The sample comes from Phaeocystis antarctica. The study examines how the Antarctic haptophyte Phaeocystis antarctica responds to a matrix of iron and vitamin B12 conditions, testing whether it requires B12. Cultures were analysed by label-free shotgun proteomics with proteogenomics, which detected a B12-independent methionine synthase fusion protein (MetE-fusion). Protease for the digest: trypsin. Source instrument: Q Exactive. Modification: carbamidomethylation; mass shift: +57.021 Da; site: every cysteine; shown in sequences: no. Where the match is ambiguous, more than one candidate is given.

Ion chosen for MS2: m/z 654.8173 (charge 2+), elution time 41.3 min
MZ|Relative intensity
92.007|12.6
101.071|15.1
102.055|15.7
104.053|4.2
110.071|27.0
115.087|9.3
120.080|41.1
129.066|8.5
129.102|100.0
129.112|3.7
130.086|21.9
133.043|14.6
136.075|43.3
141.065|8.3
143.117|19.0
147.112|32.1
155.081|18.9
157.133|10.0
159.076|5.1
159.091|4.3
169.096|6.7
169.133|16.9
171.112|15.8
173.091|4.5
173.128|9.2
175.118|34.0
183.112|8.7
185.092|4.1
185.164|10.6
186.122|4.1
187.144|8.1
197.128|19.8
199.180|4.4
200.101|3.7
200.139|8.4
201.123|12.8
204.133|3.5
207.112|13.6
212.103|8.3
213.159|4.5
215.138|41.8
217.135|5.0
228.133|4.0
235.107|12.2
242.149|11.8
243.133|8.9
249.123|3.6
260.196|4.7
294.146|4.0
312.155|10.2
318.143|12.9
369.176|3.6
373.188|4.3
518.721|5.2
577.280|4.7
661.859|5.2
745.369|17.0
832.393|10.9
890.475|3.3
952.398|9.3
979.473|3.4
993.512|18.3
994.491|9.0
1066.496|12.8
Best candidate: EISFSPAAETEK (99%)
Intensity explained: 39%; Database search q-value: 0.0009; Protein match: EF-hand domain-containing protein (PANT1444_LOCUS13059, A0A7S0HLX6); Residues: 32-43; Protein's organism: Phaeocystis antarctica; Residues the ladder does not order: E1-I2, P6-A7, A8-E11
Assignments: a1 at 102.055 | imm(F) at 120.080 | y1-18 at 129.102 | y1-17 at 130.086 | y1 at 147.112 | a2 at 215.138 | b2 at 243.133 | b3-18 at 312.155 | int(PAAE) at 369.176 | y7^2+ at 373.188 | y5 at 577.280 | y7 at 745.369 | y8 at 832.393 | y9 at 979.473 | y10 at 1066.496